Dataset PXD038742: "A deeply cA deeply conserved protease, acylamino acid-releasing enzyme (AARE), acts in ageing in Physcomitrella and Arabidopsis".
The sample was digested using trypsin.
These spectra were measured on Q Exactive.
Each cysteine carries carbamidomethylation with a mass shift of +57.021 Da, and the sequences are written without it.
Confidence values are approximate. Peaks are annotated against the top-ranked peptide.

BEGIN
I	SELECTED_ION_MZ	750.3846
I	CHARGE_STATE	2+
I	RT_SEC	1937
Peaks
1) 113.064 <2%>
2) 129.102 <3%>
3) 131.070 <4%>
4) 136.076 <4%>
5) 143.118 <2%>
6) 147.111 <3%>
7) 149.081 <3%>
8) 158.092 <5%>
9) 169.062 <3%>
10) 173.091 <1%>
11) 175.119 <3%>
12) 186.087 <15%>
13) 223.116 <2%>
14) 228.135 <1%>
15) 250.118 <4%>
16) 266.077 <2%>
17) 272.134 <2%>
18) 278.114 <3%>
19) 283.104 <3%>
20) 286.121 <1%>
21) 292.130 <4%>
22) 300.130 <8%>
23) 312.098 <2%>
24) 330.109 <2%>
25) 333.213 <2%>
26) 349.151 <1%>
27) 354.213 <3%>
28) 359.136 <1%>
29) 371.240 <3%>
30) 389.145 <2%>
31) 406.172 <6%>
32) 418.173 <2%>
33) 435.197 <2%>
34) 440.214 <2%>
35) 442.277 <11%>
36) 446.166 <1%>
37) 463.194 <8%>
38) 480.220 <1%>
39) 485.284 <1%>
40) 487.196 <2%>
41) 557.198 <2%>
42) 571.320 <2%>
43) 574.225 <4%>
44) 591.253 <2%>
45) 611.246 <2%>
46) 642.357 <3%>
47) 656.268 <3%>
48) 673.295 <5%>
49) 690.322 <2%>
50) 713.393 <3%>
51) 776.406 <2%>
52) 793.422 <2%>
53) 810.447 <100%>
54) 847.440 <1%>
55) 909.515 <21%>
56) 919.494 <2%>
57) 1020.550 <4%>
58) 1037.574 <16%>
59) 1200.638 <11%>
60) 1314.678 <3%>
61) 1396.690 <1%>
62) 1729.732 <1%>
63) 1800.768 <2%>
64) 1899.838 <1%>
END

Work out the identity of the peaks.
136.076	Y immonium
158.092	a2
169.062	b2-NH3
175.119	y1
186.087	b2
228.135	internal-QV
250.118	internal-NY-CO
272.134	a3
278.114	internal-NY
283.104	b3-NH3
292.130	internal-YQ
300.130	b3
349.151	internal-ANY
354.213	y3-NH3
371.240	y3
406.172	internal-NYQ
435.197	a4
440.214	internal-PAAEA
442.277	y4
446.166	b4-NH3
463.194	b4
571.320	y5
574.225	b5-NH3
591.253	b5
642.357	y6
673.295	b6-NH3
690.322	b6
713.393	y7
793.422	y8-NH3
810.447	y8
909.515	y9
1020.550	y10-NH3
1037.574	y10
1200.638	y11
1314.678	y12

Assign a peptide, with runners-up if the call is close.
NANYQVPAAEAPVR
How sure: high

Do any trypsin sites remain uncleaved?
No.

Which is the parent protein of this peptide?
Uncharacterized protein (PHYPA_008536, A0A2K1KEG0, Physcomitrium patens), residues 146 to 159.

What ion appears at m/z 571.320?
Assignment for m/z 571.320: y5, i.e. the last 5 residues (EAPVR), charge 1+.

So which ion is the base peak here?
The peak at m/z 810.447 is assigned to y8, which represents the last 8 residues (PAAEAPVR), charge 1+.